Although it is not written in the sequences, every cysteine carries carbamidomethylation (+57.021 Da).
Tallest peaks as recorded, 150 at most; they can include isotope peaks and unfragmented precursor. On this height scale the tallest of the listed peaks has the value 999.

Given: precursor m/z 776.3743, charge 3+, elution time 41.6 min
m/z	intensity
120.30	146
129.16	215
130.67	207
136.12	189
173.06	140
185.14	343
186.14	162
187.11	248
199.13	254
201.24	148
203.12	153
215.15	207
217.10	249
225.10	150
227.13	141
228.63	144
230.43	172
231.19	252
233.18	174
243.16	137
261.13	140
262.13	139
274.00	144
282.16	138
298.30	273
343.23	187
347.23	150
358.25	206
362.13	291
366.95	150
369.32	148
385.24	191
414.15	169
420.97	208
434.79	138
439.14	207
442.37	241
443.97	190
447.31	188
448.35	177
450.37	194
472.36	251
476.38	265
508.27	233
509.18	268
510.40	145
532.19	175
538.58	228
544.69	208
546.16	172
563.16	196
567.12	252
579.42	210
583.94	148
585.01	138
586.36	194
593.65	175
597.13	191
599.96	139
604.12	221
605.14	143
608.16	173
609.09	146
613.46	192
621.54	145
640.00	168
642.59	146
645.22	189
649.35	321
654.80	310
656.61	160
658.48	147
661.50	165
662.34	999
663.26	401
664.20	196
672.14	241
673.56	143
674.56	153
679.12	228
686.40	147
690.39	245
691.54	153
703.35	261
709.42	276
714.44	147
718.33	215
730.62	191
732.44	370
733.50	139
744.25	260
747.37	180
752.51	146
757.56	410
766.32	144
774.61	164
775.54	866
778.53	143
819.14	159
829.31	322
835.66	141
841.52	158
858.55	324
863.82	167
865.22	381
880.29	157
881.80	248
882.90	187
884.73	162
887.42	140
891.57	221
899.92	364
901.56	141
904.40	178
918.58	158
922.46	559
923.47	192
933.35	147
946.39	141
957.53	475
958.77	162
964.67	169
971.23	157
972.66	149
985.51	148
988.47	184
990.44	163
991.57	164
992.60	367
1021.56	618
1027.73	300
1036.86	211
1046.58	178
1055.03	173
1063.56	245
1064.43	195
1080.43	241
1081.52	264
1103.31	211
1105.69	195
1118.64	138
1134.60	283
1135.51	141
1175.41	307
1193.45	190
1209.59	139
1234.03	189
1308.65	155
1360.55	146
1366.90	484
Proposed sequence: VSEGEFTDSQIIVM[Oxidation]LGENGTGK - 0.90
Elemental formula: C98H159N25O38S | Calculated mass: 2326.0999 Da | Share of listed intensity explained: 14% | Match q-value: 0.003 | From protein: ABC transporter E family member 2 (ABCE2, Q8LPJ4) | Position in protein: 366-387
Explained peaks:
- y1-H2O, 129.16
- y4, 362.13
- b6, 649.35
- y7, 662.34
- y7 13C, 663.26
- b13²⁺, 703.35
- y9, 922.46
- y9 13C, 923.47
- y10, 1021.56
- b10, 1080.43
- y11, 1134.60
- y11 13C, 1135.51

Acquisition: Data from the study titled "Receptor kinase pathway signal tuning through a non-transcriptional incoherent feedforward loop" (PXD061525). Sample origin: Arabidopsis thaliana. Conditions of this sample: treatment: CLE45 peptide; material: seedlings; dose: 20 nM; time: 2 h treatment; extract: anti-GFP immunoprecipitate, MAKR5 gel band 60-100 kDa. The sample was digested using trypsin. Data acquired on Orbitrap Fusion. Fragment tolerance: 0.5 m/z.